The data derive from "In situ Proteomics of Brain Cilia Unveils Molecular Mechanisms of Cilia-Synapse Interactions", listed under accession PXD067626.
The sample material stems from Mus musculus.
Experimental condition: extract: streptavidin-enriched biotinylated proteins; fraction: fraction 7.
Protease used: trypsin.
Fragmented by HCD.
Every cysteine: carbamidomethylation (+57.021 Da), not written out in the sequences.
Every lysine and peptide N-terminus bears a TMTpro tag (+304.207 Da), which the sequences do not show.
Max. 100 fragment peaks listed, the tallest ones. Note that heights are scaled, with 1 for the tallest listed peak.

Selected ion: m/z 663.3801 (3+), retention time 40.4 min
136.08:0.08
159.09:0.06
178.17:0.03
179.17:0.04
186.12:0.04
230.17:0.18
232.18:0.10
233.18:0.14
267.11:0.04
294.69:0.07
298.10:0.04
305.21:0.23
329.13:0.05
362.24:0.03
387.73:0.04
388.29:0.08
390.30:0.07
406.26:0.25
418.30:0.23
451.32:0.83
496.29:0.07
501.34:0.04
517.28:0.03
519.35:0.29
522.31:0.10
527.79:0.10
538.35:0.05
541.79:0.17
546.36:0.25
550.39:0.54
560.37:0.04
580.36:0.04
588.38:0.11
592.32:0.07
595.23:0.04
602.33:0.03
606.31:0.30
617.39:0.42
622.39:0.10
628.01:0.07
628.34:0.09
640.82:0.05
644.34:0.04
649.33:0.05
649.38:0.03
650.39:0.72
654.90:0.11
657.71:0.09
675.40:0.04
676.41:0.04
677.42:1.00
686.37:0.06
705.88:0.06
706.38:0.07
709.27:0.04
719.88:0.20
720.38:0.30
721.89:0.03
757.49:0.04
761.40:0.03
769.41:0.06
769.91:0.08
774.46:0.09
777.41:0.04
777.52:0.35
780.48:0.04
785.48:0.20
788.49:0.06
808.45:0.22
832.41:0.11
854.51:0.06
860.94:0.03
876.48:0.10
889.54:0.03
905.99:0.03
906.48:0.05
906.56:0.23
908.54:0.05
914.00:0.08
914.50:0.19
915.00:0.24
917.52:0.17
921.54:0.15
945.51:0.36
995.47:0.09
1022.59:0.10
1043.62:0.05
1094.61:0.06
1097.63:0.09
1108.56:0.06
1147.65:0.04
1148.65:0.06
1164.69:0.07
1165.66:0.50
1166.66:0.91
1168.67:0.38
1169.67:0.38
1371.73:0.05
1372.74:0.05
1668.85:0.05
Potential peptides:
1. LQAPACHENLVK (prob. 99%)
Modified residues: only the fixed ones; Precursor mass error: +0.7 ppm; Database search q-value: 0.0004; Protein match: AP-2 complex subunit alpha-2 (Ap2a2, P17427); Location: 486-497; Species: Mus musculus; Measured neutral mass: 1987.118 Da; Specificity: one end was not made by the enzyme; Order not fixed by the main ion series: P4-A5, N9-L10
Labelled peaks: whole tag (305.21), internal-PAC (329.13), a1 (390.30), b1 (418.30), y1 (451.32), y6²⁺ (522.31), b7²⁺ (541.79), b2 (546.36), y2 (550.39), internal-PACHE (595.23), y7²⁺ (602.33), b8²⁺ (606.31), b3 (617.39), prec-NH3³⁺ (657.71), y9²⁺ (686.37), internal-PACHEN (709.27), b10²⁺ (719.88), b10²⁺ iso1 (720.38), y10²⁺ (721.89), a5 (757.49), b11²⁺ (769.41), b11²⁺ iso1 (769.91), y11-NH3²⁺ (777.41), y4 (777.52), b5 (785.48), y5-NH3 (889.54), y5 (906.56), a6 (917.52), b6 (945.51), y6 (1043.62), y9 (1371.73), y9 iso1 (1372.74)